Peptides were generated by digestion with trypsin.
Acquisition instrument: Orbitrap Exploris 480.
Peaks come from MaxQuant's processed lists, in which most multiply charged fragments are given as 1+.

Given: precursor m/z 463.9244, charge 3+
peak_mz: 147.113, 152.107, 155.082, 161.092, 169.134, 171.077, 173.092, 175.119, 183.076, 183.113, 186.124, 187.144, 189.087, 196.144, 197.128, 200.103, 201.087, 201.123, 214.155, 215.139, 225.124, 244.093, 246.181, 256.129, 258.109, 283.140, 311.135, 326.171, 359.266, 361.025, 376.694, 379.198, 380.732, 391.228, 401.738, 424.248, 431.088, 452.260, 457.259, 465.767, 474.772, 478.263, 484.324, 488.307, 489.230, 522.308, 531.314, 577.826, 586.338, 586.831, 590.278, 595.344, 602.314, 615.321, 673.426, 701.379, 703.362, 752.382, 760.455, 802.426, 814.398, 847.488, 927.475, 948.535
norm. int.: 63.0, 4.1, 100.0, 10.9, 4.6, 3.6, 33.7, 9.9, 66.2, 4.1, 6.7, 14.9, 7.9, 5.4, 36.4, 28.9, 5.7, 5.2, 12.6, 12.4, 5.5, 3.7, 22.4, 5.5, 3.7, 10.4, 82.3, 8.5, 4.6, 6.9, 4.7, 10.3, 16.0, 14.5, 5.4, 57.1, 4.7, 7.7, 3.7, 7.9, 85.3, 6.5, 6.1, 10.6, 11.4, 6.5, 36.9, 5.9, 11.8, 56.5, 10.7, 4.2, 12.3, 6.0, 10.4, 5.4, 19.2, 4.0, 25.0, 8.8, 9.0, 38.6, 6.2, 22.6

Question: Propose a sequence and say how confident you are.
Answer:
* EAQLTSSK[Carbamidomethyl]EIVK: 0.90

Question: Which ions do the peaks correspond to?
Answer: 147.113 y1; 161.092 int. TS-CO; 171.077 int. TS-H2O; 173.092 a2; 183.076 b2-H2O; 187.144 int. LT-CO; 189.087 int. TS; 197.128 int. LT-H2O; 200.103 int. AQ; 201.087 b2; 215.139 int. LT; 246.181 y2; 311.135 b3-H2O; 359.266 y3; 380.732 y6++; 424.248 y7++; 465.767 y8-H2O++; 474.772 y8++; 488.307 y4; 489.230 int. SSK[Carbamidomethyl]E; 522.308 y9-H2O++; 531.314 y9++; 586.338 y10-H2O++; 586.831 y10-NH3++; 595.344 y10++; 673.426 y5; 760.455 y6; 847.488 y7; 948.535 y8

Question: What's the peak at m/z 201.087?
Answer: The ion b2 gives the peak at m/z 201.087; it corresponds to the first 2 residues (EA), charge 1+.

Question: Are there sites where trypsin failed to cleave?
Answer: None present.

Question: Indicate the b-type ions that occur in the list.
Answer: b2.